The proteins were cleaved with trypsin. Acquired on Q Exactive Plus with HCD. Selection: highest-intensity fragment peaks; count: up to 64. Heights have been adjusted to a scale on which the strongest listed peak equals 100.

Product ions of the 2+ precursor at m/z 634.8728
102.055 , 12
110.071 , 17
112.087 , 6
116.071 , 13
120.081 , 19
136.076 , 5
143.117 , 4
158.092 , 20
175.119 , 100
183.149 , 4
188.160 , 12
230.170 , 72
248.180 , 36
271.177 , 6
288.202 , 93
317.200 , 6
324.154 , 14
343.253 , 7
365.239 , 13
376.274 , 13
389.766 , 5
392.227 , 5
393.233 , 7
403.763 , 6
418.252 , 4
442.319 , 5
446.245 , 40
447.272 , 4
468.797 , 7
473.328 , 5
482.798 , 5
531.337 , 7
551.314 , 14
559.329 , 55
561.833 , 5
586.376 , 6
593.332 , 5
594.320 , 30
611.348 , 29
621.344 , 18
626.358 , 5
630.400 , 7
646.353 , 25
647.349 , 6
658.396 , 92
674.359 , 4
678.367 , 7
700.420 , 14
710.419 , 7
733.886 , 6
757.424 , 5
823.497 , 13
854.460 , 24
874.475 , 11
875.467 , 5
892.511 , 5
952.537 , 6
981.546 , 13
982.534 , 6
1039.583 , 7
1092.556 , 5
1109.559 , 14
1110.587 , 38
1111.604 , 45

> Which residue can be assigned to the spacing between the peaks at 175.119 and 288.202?
The two peaks differ by 113.083; this matches leucine or isoleucine (L/I), residue mass 113.084.

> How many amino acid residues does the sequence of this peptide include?
The peptide is 9 residues long.

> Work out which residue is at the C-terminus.
R (arginine).

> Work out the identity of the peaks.
175.119,y1 +R
288.202,y2 +L
611.348,y5 +PPE
710.419,y6 +V
823.497,y7 +I
952.537,y8 +E
317.200,b1 +(tmt)-S
446.245,b2 +E
559.329,b3 +I
658.396,b4 +V
981.546,b7 +PPE
158.092,y1-17
271.177,y2-17
593.332,y5-18
594.320,y5-17
418.252,a2
531.337,a3
630.400,a4
626.358,parent-17(2+)
324.154,internal PPE
102.055,immonium E
112.087,immonium R-17
230.170,cleaved tag

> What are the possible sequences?
(tmt)-SEIVPPELR (99%)

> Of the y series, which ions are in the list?
y1, y2, y5, y6, y7 and y8.

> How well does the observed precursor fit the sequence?
Calculated m/z 634.8742 implies an error of -2.2 ppm.